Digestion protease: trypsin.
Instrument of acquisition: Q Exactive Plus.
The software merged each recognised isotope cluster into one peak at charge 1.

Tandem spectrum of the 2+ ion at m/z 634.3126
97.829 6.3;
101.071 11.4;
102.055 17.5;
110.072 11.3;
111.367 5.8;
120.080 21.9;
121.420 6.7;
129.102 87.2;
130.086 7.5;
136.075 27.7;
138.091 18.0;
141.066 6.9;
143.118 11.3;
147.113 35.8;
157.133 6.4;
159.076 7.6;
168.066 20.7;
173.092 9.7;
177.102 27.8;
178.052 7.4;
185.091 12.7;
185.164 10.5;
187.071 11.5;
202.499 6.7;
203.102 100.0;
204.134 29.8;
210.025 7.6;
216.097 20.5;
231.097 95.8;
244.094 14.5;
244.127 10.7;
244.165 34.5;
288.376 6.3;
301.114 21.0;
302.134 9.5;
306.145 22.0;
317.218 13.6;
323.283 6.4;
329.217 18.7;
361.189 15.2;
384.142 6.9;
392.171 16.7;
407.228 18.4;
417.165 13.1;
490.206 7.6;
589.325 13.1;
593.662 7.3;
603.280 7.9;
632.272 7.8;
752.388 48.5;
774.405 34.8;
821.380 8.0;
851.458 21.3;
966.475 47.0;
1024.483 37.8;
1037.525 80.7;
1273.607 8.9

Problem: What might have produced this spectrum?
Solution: TEADVYNSALGK, secure, 99%

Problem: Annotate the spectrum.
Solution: 203.102 [a2]; 231.097 [b2]; 129.102 [y1-H2O]; 1037.525 [y10]; 752.388 [y7]; 147.113 [y1]; 204.134 [y2]; 136.075 [imm Y]; 851.458 [y8]; 102.055 [imm E]; 317.218 [y3]; 589.325 [y6]; 417.165 [b4]; 187.071 [int(AD)]; 302.134 [b3]; 159.076 [int(SA)]; 130.086 [y1-NH3]; 141.066 [int(SA-H2O)]

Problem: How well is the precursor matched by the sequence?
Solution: The calculated m/z is 634.3119, so the error is +1.1 ppm.

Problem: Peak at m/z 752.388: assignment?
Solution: The m/z 752.388 peak is y7, meaning the last 7 residues (YNSALGK), charge 1+.